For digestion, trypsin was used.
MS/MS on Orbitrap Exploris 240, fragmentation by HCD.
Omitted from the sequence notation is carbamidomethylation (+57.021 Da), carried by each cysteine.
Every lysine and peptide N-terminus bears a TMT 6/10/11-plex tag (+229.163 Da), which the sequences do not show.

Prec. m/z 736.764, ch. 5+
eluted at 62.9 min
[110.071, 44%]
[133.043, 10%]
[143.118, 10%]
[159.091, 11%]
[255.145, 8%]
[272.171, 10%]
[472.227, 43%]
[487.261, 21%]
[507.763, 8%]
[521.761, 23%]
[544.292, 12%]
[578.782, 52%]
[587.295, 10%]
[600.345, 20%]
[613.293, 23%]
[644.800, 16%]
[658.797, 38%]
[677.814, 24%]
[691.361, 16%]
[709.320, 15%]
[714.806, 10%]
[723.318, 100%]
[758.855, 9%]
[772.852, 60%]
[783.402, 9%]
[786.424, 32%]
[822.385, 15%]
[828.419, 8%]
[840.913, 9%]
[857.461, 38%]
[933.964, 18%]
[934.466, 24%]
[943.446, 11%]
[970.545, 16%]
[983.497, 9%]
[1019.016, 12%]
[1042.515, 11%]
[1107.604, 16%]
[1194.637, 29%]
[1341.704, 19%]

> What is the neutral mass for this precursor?
Multiplying (m/z − 1.00728) by 5 gives a neutral mass of 3678.784 Da.

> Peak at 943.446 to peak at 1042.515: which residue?
Delta = 99.069; match: valine (V) (residue mass 99.068).

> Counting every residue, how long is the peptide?
Number of residues: 30.

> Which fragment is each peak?
272.17 y2, 487.26 y4, 600.35 y5, 786.42 y6, 857.46 y7, 970.55 y8, 1107.60 y9, 1194.64 y10, 1341.70 y11, 783.40 y13 2+, 840.91 y14 2+, 933.96 y16 2+, 983.50 y17 2+, 1019.02 y18 2+, 544.29 b3, 691.36 b4, 828.42 b5, 943.45 b6, 472.23 b6 2+, 1042.52 b7, 521.76 b7 2+, 578.78 b8 2+, 658.80 b9 2+, 723.32 b10 2+, 772.85 b11 2+, 822.39 b12 2+, 255.15 y2-NH3, 714.81 b10-NH3 2+, 110.07 imm. H, 133.04 imm. C(cam), 159.09 imm. W, 934.47 y16 2+ iso1

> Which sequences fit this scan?
1. ANEFHDVNCEVVAVSVDSHFSHLAWINTPR - very strong

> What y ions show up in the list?
y2, y4, y5, y6, y7, y8, y9, y10, y11, y13, y14, y16, y17 and y18.

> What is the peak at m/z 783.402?
That peak, m/z 783.402, is y13 2+: the last 13 residues (SHFSHLAWINTPR), charge 2+.